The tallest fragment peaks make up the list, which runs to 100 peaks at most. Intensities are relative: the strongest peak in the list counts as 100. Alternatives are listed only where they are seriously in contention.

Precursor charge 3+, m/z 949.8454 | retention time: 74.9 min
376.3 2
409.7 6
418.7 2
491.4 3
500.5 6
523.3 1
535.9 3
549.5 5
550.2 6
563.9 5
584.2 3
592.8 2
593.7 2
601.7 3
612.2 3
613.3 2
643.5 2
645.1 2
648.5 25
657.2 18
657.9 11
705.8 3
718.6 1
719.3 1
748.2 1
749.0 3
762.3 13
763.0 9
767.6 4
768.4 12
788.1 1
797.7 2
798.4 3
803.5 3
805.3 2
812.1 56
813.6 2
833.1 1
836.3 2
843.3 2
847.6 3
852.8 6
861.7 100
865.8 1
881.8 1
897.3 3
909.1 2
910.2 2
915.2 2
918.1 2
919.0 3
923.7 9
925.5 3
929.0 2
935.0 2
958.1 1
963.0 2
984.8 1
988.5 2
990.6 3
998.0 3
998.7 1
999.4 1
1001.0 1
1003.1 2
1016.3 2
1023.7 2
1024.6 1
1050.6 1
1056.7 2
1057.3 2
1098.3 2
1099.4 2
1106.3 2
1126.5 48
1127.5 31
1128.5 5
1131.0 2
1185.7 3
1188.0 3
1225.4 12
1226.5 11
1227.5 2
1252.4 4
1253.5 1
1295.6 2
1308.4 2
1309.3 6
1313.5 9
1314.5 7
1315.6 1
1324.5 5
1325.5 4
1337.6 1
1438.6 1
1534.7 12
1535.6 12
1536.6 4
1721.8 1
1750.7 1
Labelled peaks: 843.3 is y7, 1126.5 is y10, 563.9 is y10(2+), 1225.4 is y11, 1324.5 is y12, 1534.7 is y14, 768.4 is y14(2+), 612.2 is b4, 1098.3 is b8, 1185.7 is b9, 1313.5 is b10, 657.2 is b10(2+), 705.8 is b11(2+), 762.3 is b12(2+), 812.1 is b13(2+), 861.7 is b14(2+), 648.5 is b10-H2O(2+), 1099.4 is b8 M+1, 1127.5 is y10 M+1, 1226.5 is y11 M+1, 1314.5 is b10 M+1, 1325.5 is y12 M+1, 1535.6 is y14 M+1
Ranking:
  [TMT6plex]-LPGDHSYVSQPLVVPADQQLEIGR: 0.99
Mods: a TMT 6/10/11-plex tag on the N-terminus
Error: +0.5 ppm
Explained intensity: 66%
Protein match: Family with sequence similarity 171, member A1 (Fam171a1, A2ATK9)
Protein's organism: Mus musculus
Observed mass: 2846.514 Da
Order not fixed by the main ion series: L1-D4, H5-V8, P15-D17, Q18-R24

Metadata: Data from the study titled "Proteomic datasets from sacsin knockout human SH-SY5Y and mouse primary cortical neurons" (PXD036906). The biological material was derived from Mus musculus. Digestion of the proteins employed trypsin. Fragmentation = CID. The fragment scans are low resolution (about ±0.5 m/z).